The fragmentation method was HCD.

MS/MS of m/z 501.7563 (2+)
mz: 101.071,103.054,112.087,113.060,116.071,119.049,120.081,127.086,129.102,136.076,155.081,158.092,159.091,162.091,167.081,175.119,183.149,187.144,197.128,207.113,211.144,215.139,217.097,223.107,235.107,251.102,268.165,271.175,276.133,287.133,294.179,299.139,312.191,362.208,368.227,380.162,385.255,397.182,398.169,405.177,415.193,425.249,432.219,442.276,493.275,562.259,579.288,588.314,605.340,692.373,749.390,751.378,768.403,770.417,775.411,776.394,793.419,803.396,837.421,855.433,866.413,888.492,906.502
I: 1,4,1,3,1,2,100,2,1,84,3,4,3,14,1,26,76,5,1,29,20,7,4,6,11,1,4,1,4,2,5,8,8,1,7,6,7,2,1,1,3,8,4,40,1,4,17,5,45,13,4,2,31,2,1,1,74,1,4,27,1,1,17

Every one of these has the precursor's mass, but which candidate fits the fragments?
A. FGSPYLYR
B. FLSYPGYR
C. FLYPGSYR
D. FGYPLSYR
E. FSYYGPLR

E.

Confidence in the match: 0.99
Peak labels: 175.12 = y1 +R, 385.26 = y3 +PL, 442.28 = y4 +G, 605.34 = y5 +Y, 768.40 = y6 +Y, 855.43 = y7 +S, 235.11 = b2 +FS, 398.17 = b3 +Y, 158.09 = y1-NH3, 271.18 = y2-NH3, 368.23 = y3-NH3, 425.25 = y4-NH3, 588.31 = y5-NH3, 751.38 = y6-NH3, 837.42 = y7-H2O, 217.10 = b2-H2O, 380.16 = b3-H2O, 207.11 = a2, 127.09 = internal GP-CO, 155.08 = internal GP, 183.15 = internal PL-CO, 211.14 = internal PL, 223.11 = internal SY-CO, 251.10 = internal SY, 268.17 = internal GPL, 112.09 = R-NH3 immonium, 120.08 = F immonium, 136.08 = Y immonium